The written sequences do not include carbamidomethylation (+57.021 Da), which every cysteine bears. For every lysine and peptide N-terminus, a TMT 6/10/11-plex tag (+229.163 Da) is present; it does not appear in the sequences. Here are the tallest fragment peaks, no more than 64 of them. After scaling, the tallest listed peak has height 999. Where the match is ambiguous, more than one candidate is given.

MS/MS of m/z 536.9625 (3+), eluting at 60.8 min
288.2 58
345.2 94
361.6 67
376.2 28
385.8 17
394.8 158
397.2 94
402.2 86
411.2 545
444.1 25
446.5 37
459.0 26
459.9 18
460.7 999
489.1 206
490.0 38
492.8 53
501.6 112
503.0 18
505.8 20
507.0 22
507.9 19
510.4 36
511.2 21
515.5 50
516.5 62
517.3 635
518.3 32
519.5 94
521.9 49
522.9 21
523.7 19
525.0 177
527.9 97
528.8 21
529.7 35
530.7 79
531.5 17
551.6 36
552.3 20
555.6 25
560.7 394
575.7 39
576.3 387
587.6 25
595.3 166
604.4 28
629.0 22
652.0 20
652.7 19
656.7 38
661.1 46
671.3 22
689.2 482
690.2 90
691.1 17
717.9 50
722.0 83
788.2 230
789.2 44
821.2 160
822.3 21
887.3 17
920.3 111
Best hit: GFCQVVISSNLR
Posterior probability: 99%
Molecular formula: C67[13C]4H118N19[15N]O20S
Calculated mass: 1607.8657 Da
Bond coverage: 8 of 11
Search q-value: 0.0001
Protein's organism: Mus musculus
Annotated peaks: {"y2": 288.2, "y3": 402.2, "y4": 489.1, "y5": 576.3, "y6": 689.2, "y6(2+)": 345.2, "y7": 788.2, "y7(2+)": 394.8, "y8(2+)": 444.1, "b4": 722.0, "b5": 821.2, "b5(2+)": 411.2, "b6": 920.3, "b6(2+)": 460.7, "b7(2+)": 517.3, "b8(2+)": 560.7, "b11(2+)": 717.9, "b9-18(2+)": 595.3, "y4 13C": 490.0, "y6 13C": 690.2, "y7 13C": 789.2, "b5 13C": 822.3}

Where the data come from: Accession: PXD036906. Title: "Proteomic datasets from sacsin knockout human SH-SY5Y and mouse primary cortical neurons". Sample origin: Mus musculus. Proteolysis: trypsin. Tandem mass spectra were obtained by CID. The fragment scans are low resolution (about ±0.5 m/z).